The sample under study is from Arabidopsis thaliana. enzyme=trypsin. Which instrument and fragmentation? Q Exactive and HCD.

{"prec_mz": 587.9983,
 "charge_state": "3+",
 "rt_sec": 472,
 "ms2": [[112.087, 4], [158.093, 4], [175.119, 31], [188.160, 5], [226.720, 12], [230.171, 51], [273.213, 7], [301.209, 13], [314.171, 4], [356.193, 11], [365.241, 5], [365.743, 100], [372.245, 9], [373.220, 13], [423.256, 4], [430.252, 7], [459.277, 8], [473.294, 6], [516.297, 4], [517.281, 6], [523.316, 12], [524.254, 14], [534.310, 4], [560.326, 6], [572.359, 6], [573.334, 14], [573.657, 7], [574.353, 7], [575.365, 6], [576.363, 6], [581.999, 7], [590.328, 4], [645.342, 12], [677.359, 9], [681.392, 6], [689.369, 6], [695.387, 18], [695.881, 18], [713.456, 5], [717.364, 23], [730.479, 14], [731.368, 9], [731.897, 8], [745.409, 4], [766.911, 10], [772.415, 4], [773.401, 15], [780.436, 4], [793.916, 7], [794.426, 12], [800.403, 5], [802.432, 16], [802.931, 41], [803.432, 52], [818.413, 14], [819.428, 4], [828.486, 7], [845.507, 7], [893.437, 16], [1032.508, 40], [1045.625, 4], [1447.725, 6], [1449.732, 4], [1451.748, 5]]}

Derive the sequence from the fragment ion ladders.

Neutral mass 1760.973 Da (precursor m/z 587.9983, 3+).

y ladder (C-terminus first), start = water + proton (19.018):
y1 175.119: +156.101 = R
y3 373.220: +198.101 = possibly P + T
y4 730.479: +357.259 = K(+229.16)
y5 845.507: +115.028 = D
y7 1045.625: +200.118 = possibly L/I + S, or T + V
Beyond the last y ion, up to the whole peptide (MH+): 716.36 = a gap that this step does not resolve

b series (read from the N-terminus; start 1.007, a proton):
b1 301.209: +300.202 = A with the terminal +229.16
b2 372.245: +71.036 = A
b3 459.277: +87.032 = S
b5 717.364: +258.087 = perhaps E + E
b6 818.413: +101.049 = T
b8 1032.508: +214.095 = possibly D + V

The complement of y 845.507 lies 99.07 from b 818.413: V

That gives (+229.16)-AAS[258.087 Da]TVDK(+229.16)[198.101 Da]R; these steps do not settle the rest.

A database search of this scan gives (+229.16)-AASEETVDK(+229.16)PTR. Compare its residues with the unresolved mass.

- EE: calculated 258.085, observed 258.087
- PT: calculated 198.100, observed 198.101
Whole peptide: calculated 1760.967 Da, measured 1760.973.

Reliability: 90%
Fragment matches:
112.087: imm R-17
158.093: y1-17
175.119: y1
230.171: whole tag
273.213: a1
301.209: b1
356.193: y3-17
365.743: y4^2
372.245: b2
373.220: y3
423.256: y5^2
459.277: b3
473.294: int. DK(+229.16)
523.316: y7^2
572.359: int. VDK(+229.16)
581.999: prec-18^3
689.369: a5
695.387: b9^2
695.881: y10^2
713.456: y4-17
717.364: b5
730.479: y4
800.403: b6-18
818.413: b6
819.428: b6 M+1
828.486: y5-17
845.507: y5
1032.508: b8
1045.625: y7